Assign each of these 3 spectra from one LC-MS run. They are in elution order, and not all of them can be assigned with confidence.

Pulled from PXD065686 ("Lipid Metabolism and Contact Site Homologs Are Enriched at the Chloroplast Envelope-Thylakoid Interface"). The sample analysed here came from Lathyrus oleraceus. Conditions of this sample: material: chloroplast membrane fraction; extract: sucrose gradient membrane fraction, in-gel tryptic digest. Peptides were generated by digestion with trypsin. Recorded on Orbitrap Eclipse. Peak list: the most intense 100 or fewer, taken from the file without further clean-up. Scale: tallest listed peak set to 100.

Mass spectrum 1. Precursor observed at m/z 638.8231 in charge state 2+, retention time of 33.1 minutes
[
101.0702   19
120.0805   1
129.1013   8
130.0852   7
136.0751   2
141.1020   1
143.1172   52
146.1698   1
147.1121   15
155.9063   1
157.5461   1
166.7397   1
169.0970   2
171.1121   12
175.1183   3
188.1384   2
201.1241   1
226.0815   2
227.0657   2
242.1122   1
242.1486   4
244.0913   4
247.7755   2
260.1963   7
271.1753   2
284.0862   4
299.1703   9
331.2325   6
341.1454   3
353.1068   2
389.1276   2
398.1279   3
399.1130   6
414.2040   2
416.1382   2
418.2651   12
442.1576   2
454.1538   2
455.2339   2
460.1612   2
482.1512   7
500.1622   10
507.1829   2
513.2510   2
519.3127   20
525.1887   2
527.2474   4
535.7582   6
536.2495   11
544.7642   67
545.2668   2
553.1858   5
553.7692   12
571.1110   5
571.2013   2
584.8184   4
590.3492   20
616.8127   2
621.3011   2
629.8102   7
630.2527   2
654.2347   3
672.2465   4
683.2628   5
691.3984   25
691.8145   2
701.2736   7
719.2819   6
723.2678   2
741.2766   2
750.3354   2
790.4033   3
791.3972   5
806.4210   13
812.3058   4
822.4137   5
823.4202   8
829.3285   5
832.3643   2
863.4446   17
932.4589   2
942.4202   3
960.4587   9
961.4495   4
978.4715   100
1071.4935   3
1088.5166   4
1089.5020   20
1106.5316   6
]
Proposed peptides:
1. GLQN(deam)GDTATSAIK - near certain
Explained peaks: 101.0702 immonium Q, 129.1013 y(1)-18, 130.0852 y(1)-17, 143.1172 a(2), 147.1121 y(1), 171.1121 b(2), 242.1486 internal LQ, 244.0913 internal QN(deam), 260.1963 y(2), 271.1753 a(3), 299.1703 b(3), 331.2325 y(3), 389.1276 internal N(deam)GDT, 416.1382 internal QN(deam)GD, 418.2651 y(4), 519.3127 y(5), 544.7642 y(11)-18^2+, 545.2668 y(11)-18^2+ isotope, 553.7692 y(11)^2+, 590.3492 y(6), 629.8102 p-18^2+, 691.3984 y(7), 806.4210 y(8), 863.4446 y(9), 960.4587 y(10)-18, 961.4495 y(10)-17, 978.4715 y(10), 1088.5166 y(11)-18, 1089.5020 y(11)-17, 1106.5316 y(11)

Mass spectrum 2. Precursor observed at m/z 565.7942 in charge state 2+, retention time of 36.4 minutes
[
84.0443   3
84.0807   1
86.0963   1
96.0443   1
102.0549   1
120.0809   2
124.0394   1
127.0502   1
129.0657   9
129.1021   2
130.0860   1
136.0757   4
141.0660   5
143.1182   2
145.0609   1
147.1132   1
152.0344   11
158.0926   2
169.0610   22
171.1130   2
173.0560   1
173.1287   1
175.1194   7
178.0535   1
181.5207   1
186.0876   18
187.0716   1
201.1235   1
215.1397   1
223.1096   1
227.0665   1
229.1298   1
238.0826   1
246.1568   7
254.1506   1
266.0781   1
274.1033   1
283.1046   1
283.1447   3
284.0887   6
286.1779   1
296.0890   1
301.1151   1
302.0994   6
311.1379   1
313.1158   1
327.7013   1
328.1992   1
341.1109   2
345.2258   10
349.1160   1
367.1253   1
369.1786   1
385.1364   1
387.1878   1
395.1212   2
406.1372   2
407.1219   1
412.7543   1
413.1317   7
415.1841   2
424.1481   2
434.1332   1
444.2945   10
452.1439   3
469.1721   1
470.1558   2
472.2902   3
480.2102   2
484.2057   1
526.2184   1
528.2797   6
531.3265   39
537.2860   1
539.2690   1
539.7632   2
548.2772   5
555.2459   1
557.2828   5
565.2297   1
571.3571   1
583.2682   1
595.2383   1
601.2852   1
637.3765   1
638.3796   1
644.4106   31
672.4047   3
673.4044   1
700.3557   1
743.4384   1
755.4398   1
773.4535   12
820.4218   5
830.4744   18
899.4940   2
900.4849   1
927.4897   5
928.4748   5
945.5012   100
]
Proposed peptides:
1. GQN(deam)GELSVVAR - near certain
Explained peaks: 84.0443 immonium E-18, 86.0963 immonium L/I, 102.0549 immonium E, 143.1182 internal VA-28, 145.0609 internal N(deam)G-28, 158.0926 a(2), 169.0610 b(2)-17, 171.1130 internal VA, 173.0560 internal N(deam)G, 173.1287 internal LS-28, 175.1194 y(1), 186.0876 b(2), 187.0716 internal GE, 201.1235 internal LS, 229.1298 y(2)-17, 246.1568 y(2), 283.1046 b(3)-18, 284.0887 b(3)-17, 286.1779 internal SVV, 301.1151 b(3), 302.0994 internal N(deam)GE, 328.1992 y(3)-17, 341.1109 b(4)-17, 345.2258 y(3), 387.1878 internal GELS, 415.1841 internal N(deam)GEL, 444.2945 y(4), 469.1721 b(5)-18, 470.1558 b(5)-17, 528.2797 y(10)-18^2+, 531.3265 y(5), 537.2860 y(10)^2+, 557.2828 p-17^2+, 644.4106 y(6), 755.4398 y(7)-18, 773.4535 y(7), 830.4744 y(8), 927.4897 y(9)-18, 928.4748 y(9)-17, 945.5012 y(9)

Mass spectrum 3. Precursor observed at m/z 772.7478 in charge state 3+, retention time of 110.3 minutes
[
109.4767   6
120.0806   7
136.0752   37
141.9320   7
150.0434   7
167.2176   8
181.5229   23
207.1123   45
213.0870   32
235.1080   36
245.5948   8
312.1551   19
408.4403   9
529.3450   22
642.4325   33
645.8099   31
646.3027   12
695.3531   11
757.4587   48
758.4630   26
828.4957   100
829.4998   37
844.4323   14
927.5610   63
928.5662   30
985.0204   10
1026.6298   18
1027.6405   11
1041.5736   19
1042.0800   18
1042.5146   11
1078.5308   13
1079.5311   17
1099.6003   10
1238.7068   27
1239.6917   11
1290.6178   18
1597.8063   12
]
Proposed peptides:
1. YALN(deam)EKPFNPDVVADLIQLR - toss-up
2. YALNEKPFN(deam)PDVVADLIQLR - long shot
These differ only in where the modification sits.
Explained peaks for the leading candidate: 120.0806 immonium F, 136.0752 immonium Y, 207.1123 a(2), 213.0870 internal PD, 235.1080 b(2), 312.1551 internal PDV, 529.3450 y(4), 642.4325 y(5), 645.8099 b(11)^2+, 695.3531 b(12)^2+, 757.4587 y(6), 758.4630 y(6) isotope, 828.4957 y(7), 829.4998 y(7) isotope, 927.5610 y(8), 928.5662 y(8) isotope, 985.0204 y(17)^2+, 1026.6298 y(9), 1027.6405 y(9) isotope, 1041.5736 y(18)^2+, 1042.0800 y(18)^2+ isotope, 1078.5308 b(9), 1079.5311 b(9) isotope, 1238.7068 y(11), 1290.6178 b(11)